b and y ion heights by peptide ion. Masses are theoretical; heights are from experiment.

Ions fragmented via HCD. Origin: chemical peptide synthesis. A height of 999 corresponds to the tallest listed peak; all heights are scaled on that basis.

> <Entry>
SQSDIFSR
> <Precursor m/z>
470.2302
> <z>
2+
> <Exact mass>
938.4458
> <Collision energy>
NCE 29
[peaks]
852.421,4 = y7
724.362,999 = y6
637.330,197 = y5
531.241,4 = b5
522.303,280 = y4
426.714,8 = y7²⁺
418.157,19 = b4
409.219,231 = y3
303.130,39 = b3
262.151,71 = y2
261.655,5 = y4²⁺
216.098,412 = b2
175.119,47 = y1
$$$$

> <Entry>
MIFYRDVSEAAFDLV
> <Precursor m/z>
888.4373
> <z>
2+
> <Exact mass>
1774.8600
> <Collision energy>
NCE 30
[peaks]
1545.704,511 = b13
1430.677,214 = b12
1283.609,999 = b11
1212.572,540 = b10
1141.535,637 = b9
1012.492,236 = b8
925.460,454 = b7
826.392,168 = b6
642.308,114 = b11²⁺
606.790,504 = b10²⁺
571.271,297 = b9²⁺
506.750,140 = b8²⁺
392.200,151 = b3
245.132,518 = b2
231.170,539 = y2
$$$$

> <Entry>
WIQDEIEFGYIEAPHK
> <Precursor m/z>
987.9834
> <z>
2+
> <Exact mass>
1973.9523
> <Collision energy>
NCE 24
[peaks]
1675.796,286 = y14
1547.738,433 = y13
1432.711,293 = y12
1303.668,626 = y11
1190.584,999 = y10
1061.542,694 = y9
914.473,657 = y8
894.944,198 = y15²⁺
857.452,465 = y7
838.402,538 = y14²⁺
785.383,178 = b6
694.388,360 = y6
672.299,500 = b5
581.304,360 = y5
543.256,183 = b4
452.262,433 = y4
428.229,454 = b3
381.224,811 = y3
300.171,554 = b2
$$$$

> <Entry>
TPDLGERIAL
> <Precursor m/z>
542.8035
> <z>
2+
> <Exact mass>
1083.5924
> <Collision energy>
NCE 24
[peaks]
983.552,41 = y9
953.505,39 = b9
886.499,287 = y8
882.468,59 = b8
771.472,157 = y7
769.384,26 = b7
658.388,574 = y6
613.283,19 = b6
601.367,73 = y5
492.280,999 = y9²⁺
484.240,31 = b5
477.256,540 = b9²⁺
472.324,54 = y4
443.753,40 = y8²⁺
441.738,122 = b8²⁺
427.219,227 = b4
386.240,5 = y7²⁺
385.196,29 = b7²⁺
316.223,14 = y3
314.135,216 = b3
203.139,94 = y2
199.108,172 = b2
132.102,67 = y1
$$$$

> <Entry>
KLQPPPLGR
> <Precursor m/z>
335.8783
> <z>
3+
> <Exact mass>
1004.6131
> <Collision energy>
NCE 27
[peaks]
636.383,11 = y6
564.350,49 = b5
539.330,147 = y5
467.298,382 = b4
442.277,999 = y4
370.245,426 = b3
345.224,257 = y3
318.695,36 = y6²⁺
282.679,14 = b5²⁺
270.169,55 = y5²⁺
242.186,19 = b2
234.152,14 = b4²⁺
232.140,115 = y2
221.642,28 = y4²⁺
185.626,10 = b3²⁺
175.119,82 = y1
$$$$

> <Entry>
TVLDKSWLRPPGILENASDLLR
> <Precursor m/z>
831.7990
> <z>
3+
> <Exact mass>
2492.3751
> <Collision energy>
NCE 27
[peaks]
1394.764,5 = y13
1147.137,37 = y20²⁺
1099.626,17 = b9
1090.595,42 = y19²⁺
1047.055,8 = b19²⁺
1033.081,39 = y18²⁺
1030.553,10 = y9
969.034,103 = y17²⁺
946.025,5 = b17²⁺
943.525,5 = b8
925.518,37 = y16²⁺
917.469,11 = y8
832.478,999 = y15²⁺
788.426,12 = y7
775.936,29 = y14²⁺
732.422,5 = b13²⁺
697.886,30 = y13²⁺
644.361,11 = b6
603.346,5 = y5
557.329,6 = b5
550.317,12 = b9²⁺
429.234,14 = b4
401.287,20 = y3
314.207,11 = b3
201.123,44 = b2
175.119,11 = y1
$$$$

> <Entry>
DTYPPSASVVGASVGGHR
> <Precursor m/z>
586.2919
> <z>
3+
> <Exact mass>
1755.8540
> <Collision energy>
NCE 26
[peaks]
1280.671,8 = y14
1183.618,3 = y13
1096.586,2 = y12
1025.549,5 = y11
1017.489,1 = b10
938.517,3 = y10
918.420,2 = b9
839.448,20 = y9
819.352,1 = b8
770.897,73 = y16²⁺
740.380,41 = y8
732.320,1 = b7
689.365,999 = y15²⁺
683.358,10 = y7
640.839,175 = y14²⁺
612.321,21 = y6
592.313,8 = y13²⁺
548.797,3 = y12²⁺
525.289,15 = y5
513.278,2 = y11²⁺
477.198,6 = b4
469.762,1 = y10²⁺
426.221,48 = y4
420.228,8 = y9²⁺
380.145,12 = b3
370.694,9 = y8²⁺
369.199,9 = y3
342.183,3 = y7²⁺
312.178,2 = y2
306.664,9 = y6²⁺
263.148,6 = y5²⁺
217.082,45 = b2
213.614,2 = y4²⁺
175.119,6 = y1
$$$$

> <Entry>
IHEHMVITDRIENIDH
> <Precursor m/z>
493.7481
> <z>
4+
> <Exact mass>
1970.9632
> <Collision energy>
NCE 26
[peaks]
861.417,16 = y14²⁺
796.896,36 = y13²⁺
794.899,75 = b13²⁺
747.361,91 = b6
737.877,17 = b12²⁺
728.367,95 = y12²⁺
662.846,355 = y11²⁺
648.292,180 = b5
620.300,764 = y15³⁺
613.312,999 = y10²⁺
606.305,43 = b15³⁺
574.614,185 = y14³⁺
556.770,565 = y9²⁺
538.763,26 = b9²⁺
531.600,33 = y13³⁺
530.268,40 = b13³⁺
517.252,347 = b4
506.246,73 = y8²⁺
498.231,32 = y4
492.254,16 = b12³⁺
485.914,45 = y12³⁺
481.250,26 = b8²⁺
449.240,21 = b11³⁺
448.733,56 = y7²⁺
430.726,51 = b7²⁺
409.211,28 = y10³⁺
384.188,15 = y3
380.193,61 = b3
374.184,294 = b6²⁺
371.516,10 = y9³⁺
324.650,186 = b5²⁺
271.104,95 = y2
259.130,83 = b4²⁺
251.150,120 = b2
156.077,586 = y1
$$$$

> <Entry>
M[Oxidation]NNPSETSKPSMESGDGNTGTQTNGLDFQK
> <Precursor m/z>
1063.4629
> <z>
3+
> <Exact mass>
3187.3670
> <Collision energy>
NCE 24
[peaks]
1464.152,135 = y28²⁺
1407.130,999 = y27²⁺
1309.638,91 = y12
1250.566,135 = y24²⁺
1208.591,242 = y11
1156.527,86 = y22²⁺
1092.479,428 = y21²⁺
1019.410,102 = b20²⁺
990.899,109 = b19²⁺
940.375,95 = b18²⁺
922.463,261 = y8
870.395,93 = y17²⁺
821.415,82 = y7
707.372,95 = y6
537.267,110 = y4
422.240,89 = y3
376.129,553 = b3
262.086,331 = b2
$$$$

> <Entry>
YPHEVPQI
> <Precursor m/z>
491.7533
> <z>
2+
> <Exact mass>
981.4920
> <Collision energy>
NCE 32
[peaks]
851.405,147 = b7
723.346,96 = b6
626.293,999 = b5
527.225,299 = b4
426.206,16 = b7²⁺
398.182,81 = b3
362.177,180 = b6²⁺
357.213,170 = y3
313.650,50 = b5²⁺
261.123,62 = b2
260.160,46 = y2
132.102,352 = y1
$$$$

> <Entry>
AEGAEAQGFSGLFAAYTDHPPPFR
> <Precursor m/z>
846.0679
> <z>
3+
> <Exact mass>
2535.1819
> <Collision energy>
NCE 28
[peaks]
1168.558,140 = y22²⁺
1129.542,92 = y9
1104.529,175 = y20²⁺
1040.008,257 = y19²⁺
1004.489,429 = y18²⁺
966.479,77 = y8
940.460,999 = y17²⁺
911.949,155 = y16²⁺
838.415,369 = y15²⁺
794.899,220 = y14²⁺
766.388,48 = y13²⁺
750.405,110 = y6
709.846,114 = y12²⁺
657.284,68 = b7
636.312,46 = y11²⁺
613.346,479 = y5
529.225,139 = b6
516.293,112 = y4
458.188,124 = b5
375.706,37 = y6²⁺
329.146,300 = b4
258.108,348 = b3
201.087,168 = b2
175.119,66 = y1
$$$$

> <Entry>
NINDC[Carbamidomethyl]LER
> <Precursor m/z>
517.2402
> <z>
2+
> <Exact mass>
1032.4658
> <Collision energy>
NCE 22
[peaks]
919.430,9 = y7
859.361,7 = b7
806.346,999 = y6
730.319,6 = b6
692.303,127 = y5
617.235,5 = b5
577.276,50 = y4
460.219,85 = y7²⁺
457.204,18 = b4
417.246,20 = y3
403.677,20 = y6²⁺
346.655,1 = y5²⁺
342.177,25 = b3
304.162,31 = y2
228.134,320 = b2
175.119,34 = y1
$$$$

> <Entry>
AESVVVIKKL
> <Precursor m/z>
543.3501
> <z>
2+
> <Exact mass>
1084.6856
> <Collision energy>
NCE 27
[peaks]
1014.656,27 = y9
954.598,50 = b9
885.613,920 = y8
826.503,25 = b8
798.581,228 = y7
699.513,999 = y6
698.408,98 = b7
600.444,617 = y5
585.324,151 = b6
507.832,221 = y9²⁺
501.376,307 = y4
486.256,214 = b5
477.803,59 = b9²⁺
443.310,873 = y8²⁺
399.794,66 = y7²⁺
388.292,273 = y3
387.187,236 = b4
350.260,80 = y6²⁺
288.119,392 = b3
260.197,325 = y2
201.087,799 = b2
132.102,52 = y1
$$$$

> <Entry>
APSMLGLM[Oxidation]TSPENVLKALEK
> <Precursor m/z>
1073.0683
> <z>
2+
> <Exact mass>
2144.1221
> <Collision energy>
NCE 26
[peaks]
1645.883,518 = y15
1328.742,714 = y12
1227.694,698 = y11
1140.662,999 = y10
1037.550,315 = y19²⁺
1000.016,968 = b19²⁺
989.023,564 = y18²⁺
945.507,221 = y17²⁺
935.494,753 = b18²⁺
918.442,222 = b9
879.987,929 = y16²⁺
878.952,550 = b17²⁺
823.445,314 = y15²⁺
817.395,300 = b8
794.934,201 = y14²⁺
701.456,221 = y6
670.359,714 = b7
500.254,362 = b5
460.277,372 = y4
389.239,258 = y3
147.113,123 = y1
$$$$